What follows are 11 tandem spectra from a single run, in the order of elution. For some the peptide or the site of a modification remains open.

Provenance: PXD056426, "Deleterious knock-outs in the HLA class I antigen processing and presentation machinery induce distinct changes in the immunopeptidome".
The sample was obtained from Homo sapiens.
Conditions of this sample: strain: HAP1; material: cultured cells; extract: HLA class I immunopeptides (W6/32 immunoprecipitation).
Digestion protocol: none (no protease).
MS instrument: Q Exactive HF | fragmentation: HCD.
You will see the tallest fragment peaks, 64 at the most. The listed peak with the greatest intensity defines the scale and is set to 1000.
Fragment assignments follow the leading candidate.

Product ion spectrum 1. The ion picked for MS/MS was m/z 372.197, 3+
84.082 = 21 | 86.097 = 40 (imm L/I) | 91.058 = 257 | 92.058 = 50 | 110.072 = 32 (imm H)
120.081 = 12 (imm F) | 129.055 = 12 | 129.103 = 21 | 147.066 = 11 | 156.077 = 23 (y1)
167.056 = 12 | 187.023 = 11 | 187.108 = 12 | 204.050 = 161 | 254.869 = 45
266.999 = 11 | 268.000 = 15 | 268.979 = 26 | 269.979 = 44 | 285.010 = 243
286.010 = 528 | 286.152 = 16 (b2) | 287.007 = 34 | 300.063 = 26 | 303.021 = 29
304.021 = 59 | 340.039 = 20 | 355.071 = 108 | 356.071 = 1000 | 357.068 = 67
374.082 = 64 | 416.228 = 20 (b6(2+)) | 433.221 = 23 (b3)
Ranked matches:
1. REFIERQH | probable, 90%
PTMs: none | From protein: NADH dehydrogenase [ubiquinone] 1 beta subcomplex subunit 10 (NDUFB10, O96000) | Stretches of unproven order: R1-E2, I4-R6

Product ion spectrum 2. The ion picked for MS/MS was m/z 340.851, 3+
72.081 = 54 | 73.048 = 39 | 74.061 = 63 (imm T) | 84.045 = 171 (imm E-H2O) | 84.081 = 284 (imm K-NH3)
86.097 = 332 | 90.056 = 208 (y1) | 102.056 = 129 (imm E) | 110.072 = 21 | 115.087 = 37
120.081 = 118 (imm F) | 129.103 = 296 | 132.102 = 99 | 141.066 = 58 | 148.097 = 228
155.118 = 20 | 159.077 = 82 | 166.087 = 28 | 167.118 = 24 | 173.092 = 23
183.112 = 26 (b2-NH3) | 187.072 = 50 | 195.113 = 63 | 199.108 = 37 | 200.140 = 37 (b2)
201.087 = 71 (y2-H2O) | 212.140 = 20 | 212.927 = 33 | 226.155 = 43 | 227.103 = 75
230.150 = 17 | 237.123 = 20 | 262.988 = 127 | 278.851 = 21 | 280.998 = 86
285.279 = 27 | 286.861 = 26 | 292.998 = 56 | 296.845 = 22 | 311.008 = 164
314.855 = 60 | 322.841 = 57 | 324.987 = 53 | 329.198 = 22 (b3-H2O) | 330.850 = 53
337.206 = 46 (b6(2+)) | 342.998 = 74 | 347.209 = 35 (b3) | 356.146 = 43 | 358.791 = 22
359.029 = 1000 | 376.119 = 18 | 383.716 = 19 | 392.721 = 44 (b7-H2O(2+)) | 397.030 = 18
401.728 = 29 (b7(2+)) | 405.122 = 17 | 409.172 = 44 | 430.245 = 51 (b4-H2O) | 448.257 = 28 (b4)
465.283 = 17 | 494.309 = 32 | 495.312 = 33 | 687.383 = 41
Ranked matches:
1. KAFTKPEEA | probable, 90%
PTMs: none | From protein: Trifunctional purine biosynthetic protein adenosine-3 (GART, P22102) | Stretches of unproven order: K1-A2, K5-P6

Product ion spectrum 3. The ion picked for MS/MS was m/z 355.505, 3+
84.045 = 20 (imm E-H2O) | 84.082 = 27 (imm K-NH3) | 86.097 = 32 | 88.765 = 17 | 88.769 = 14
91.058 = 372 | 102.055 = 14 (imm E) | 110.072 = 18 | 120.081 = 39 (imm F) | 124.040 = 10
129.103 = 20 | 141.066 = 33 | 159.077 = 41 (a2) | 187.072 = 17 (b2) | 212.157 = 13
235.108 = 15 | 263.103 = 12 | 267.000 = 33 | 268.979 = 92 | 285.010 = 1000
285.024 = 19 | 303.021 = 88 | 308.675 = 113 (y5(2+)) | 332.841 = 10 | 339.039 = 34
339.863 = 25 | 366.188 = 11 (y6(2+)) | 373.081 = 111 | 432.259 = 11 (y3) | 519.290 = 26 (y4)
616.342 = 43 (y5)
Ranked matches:
1. GEFDPSKER | probable, 90%
PTMs: none | From protein: Coiled-coil domain-containing protein 106 (CCDC106, Q9BWC9) | Stretches of unproven order: G1-E2, K7-R9

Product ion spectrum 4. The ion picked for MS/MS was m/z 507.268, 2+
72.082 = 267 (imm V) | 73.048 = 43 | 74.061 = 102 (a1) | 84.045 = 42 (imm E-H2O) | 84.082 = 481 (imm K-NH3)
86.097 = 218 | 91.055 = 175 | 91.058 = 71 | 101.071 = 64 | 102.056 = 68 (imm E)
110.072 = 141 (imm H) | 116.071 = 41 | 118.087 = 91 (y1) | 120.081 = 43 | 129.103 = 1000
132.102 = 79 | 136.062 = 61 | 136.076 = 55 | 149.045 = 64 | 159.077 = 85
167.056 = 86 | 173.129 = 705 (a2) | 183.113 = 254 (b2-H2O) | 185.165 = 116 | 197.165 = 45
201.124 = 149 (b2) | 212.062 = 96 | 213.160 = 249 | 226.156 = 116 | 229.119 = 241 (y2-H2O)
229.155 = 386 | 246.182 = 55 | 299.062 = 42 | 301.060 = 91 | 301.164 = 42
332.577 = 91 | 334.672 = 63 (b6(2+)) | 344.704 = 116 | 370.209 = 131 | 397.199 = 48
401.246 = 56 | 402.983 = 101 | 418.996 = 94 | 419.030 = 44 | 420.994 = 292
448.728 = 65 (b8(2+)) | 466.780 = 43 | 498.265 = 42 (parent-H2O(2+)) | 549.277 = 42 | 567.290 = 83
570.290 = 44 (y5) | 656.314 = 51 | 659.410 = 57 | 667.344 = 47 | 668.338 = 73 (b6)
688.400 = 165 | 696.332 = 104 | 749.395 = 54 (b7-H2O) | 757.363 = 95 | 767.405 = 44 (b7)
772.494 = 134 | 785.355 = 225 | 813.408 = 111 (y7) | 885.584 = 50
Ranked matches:
1. TVDKHSVEV | confident, 98%
PTMs: none | From protein: Eukaryotic translation initiation factor 3 subunit F (EIF3F, O00303) | Stretches of unproven order: T1-V2, D3-K4, H5-S6

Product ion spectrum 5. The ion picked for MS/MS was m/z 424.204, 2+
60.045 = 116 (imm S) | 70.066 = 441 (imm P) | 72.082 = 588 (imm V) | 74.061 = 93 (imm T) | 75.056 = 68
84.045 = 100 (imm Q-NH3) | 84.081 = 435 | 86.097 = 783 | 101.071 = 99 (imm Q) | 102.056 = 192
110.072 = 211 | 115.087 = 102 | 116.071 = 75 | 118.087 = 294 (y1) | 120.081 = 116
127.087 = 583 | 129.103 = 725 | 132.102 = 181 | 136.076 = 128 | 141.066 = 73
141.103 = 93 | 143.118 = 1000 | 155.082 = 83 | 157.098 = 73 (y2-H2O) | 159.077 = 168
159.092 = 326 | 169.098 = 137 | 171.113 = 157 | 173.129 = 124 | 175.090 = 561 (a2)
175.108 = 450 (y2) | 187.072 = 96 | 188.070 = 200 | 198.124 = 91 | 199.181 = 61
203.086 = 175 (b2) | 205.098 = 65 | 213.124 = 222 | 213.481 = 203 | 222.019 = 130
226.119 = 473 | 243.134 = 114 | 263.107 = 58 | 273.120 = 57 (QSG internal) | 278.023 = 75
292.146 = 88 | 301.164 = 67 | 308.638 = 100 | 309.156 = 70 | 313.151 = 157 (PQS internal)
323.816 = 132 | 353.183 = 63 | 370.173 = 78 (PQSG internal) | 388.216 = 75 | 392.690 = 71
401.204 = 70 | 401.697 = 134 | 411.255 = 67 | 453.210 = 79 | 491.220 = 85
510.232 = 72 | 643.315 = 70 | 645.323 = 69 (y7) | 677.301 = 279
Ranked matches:
1. AMPQSGTGV | probable, 85%
2. something else | unlikely, 15%
PTMs: none | From protein: 26S proteasome non-ATPase regulatory subunit 14 (PSMD14, O00487) | Stretches of unproven order: A1-M2, P3-T7

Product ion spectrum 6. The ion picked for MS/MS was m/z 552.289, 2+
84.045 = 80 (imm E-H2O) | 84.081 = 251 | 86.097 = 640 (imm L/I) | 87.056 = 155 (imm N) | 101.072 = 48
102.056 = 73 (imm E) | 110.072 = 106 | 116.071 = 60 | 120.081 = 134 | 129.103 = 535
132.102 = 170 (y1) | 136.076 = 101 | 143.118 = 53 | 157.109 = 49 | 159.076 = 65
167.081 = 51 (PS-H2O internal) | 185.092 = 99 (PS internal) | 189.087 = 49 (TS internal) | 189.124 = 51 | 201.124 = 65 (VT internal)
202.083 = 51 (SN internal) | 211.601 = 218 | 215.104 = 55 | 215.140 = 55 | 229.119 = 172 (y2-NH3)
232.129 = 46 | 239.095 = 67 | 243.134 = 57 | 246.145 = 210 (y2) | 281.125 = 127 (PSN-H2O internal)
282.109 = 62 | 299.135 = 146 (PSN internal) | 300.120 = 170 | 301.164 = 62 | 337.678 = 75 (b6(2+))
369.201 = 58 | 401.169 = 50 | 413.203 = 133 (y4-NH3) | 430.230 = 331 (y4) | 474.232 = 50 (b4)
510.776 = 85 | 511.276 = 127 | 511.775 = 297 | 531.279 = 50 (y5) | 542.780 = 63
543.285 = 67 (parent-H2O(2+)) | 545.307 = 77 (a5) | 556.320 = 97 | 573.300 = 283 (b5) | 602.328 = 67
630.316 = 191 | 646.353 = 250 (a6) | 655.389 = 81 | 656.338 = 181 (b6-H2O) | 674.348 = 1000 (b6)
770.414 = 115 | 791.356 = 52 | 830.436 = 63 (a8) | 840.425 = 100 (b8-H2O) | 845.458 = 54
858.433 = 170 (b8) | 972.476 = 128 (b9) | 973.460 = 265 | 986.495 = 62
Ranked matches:
1. RETSVTPSNL | confident, 98%
PTMs: none | From protein: Golgi reassembly-stacking protein 2 (GORASP2, Q9H8Y8) | Stretches of unproven order: R1-S4, P7-S8

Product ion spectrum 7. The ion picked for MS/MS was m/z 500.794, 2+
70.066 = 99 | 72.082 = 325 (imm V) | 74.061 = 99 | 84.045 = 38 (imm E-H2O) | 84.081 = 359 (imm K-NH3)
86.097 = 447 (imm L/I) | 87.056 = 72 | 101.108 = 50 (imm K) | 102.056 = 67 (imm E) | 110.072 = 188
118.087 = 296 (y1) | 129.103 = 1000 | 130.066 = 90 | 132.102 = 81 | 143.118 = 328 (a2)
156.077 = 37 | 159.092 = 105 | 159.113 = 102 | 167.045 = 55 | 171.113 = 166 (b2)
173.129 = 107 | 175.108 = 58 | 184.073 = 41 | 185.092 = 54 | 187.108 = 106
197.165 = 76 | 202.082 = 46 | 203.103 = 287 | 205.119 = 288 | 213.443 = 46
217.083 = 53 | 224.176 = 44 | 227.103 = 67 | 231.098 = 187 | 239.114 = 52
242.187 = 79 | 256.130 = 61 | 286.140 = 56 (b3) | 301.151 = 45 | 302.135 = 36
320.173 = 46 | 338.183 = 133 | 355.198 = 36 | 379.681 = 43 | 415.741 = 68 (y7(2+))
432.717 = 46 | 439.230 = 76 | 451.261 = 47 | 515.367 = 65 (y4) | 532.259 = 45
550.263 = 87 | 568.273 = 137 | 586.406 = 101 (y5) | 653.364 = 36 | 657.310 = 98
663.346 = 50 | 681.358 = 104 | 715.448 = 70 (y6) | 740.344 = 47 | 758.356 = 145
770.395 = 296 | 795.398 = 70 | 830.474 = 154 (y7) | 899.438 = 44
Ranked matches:
1. GLDEAIRKV | confident, 99%
PTMs: none | From protein: Glycine N-acyltransferase-like protein 2 (GLYATL2, Q8WU03) | Stretches of unproven order: G1-L2, I6-K8

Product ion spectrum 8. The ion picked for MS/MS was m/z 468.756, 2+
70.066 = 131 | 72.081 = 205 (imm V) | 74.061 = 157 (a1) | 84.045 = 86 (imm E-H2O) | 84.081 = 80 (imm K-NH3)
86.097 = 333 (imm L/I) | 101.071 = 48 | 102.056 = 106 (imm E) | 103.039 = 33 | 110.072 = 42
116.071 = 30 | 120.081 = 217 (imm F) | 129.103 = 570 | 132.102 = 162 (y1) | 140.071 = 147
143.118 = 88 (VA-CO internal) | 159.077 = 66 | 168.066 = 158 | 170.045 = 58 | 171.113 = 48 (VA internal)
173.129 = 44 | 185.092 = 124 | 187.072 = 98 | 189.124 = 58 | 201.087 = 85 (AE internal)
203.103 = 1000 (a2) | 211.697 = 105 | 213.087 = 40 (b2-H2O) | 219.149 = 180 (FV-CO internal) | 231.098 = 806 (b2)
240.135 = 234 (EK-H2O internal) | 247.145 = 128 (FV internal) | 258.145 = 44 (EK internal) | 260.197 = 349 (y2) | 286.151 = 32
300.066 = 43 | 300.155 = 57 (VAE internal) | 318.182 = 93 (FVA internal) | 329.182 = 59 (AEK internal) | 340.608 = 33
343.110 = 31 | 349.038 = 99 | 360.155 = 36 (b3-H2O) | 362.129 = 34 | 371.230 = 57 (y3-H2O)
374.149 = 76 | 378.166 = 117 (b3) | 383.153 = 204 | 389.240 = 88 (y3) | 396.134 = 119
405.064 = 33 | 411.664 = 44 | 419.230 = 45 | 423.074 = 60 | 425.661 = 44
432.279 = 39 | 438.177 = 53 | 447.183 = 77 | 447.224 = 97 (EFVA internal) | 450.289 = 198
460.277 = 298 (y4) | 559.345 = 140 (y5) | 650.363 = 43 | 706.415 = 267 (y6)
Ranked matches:
1. TEFVAEKL | confident, 99%
PTMs: none | From protein: Large subunit GTPase 1 homolog (LSG1, Q9H089) | Stretches of unproven order: T1-E2

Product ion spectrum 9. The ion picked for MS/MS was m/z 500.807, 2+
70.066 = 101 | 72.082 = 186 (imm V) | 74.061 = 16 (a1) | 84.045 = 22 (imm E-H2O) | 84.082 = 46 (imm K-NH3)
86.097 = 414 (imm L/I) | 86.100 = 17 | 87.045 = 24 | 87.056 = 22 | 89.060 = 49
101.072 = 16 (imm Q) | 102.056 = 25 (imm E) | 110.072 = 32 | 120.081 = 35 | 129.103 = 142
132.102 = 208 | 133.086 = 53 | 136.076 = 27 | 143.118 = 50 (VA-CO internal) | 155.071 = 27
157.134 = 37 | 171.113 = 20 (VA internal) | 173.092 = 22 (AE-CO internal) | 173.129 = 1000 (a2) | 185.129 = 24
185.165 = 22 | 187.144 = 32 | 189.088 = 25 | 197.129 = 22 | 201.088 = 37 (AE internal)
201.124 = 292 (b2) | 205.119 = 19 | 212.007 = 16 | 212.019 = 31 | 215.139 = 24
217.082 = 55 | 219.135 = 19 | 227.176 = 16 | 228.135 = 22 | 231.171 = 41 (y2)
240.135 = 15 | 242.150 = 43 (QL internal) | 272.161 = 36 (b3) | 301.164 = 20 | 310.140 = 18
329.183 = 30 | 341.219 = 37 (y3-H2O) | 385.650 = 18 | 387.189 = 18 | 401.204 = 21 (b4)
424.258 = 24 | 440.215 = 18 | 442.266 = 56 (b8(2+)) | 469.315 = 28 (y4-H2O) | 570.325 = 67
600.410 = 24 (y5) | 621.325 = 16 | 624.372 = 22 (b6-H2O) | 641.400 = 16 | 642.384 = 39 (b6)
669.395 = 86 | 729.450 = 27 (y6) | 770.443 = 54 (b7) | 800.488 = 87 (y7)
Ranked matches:
1. TVAELKQLV | likely, 80%
2. SLAEKIQVL | unlikely, 10%
The evidence is split between these peptides.

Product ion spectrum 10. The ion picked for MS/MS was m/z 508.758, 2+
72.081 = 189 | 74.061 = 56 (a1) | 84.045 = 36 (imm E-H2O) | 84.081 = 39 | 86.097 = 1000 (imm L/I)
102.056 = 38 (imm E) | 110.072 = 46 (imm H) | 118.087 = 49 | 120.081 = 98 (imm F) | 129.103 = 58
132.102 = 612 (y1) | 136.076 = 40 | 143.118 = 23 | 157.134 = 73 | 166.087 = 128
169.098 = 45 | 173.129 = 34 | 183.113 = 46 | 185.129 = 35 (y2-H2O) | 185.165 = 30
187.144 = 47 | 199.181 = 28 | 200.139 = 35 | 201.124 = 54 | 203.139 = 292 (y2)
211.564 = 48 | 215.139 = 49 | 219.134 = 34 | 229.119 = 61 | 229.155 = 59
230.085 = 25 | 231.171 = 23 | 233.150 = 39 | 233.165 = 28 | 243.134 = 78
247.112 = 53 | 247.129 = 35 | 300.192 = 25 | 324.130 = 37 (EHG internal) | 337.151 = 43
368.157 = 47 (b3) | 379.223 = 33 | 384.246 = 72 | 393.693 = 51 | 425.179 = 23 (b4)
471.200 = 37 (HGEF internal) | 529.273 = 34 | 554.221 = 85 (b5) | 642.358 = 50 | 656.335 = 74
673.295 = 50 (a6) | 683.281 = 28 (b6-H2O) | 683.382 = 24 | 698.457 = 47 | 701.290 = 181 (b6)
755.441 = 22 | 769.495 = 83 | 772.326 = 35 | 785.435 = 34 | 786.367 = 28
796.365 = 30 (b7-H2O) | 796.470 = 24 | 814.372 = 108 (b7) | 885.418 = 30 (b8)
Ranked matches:
1. TEHGEFLAL | confident, 99%
PTMs: none | From protein: Hexokinase-2 (HK2, P52789) | Stretches of unproven order: T1-H3

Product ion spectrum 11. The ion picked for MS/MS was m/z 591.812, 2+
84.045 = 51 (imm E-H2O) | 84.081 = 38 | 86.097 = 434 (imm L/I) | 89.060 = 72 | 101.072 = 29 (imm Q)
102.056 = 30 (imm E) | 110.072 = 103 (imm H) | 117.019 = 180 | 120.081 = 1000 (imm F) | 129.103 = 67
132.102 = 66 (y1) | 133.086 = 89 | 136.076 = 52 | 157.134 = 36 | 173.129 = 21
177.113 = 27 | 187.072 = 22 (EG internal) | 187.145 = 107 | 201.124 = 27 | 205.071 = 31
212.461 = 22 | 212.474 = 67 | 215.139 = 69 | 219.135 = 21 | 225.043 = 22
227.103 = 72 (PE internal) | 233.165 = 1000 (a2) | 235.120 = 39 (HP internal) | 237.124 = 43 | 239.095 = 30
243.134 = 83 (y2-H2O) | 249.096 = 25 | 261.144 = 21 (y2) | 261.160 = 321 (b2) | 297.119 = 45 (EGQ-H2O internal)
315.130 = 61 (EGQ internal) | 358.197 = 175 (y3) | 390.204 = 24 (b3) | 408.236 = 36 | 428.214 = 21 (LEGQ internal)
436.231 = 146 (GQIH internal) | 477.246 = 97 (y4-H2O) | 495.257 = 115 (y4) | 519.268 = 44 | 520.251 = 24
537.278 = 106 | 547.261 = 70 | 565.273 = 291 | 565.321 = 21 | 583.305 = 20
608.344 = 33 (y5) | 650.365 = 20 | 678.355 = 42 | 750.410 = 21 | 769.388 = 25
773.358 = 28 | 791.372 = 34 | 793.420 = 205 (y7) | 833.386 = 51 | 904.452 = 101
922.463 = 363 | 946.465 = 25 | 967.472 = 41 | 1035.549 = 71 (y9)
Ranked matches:
1. FLEGQIHPEL | confident, 99%
PTMs: none | Stretches of unproven order: G4-Q5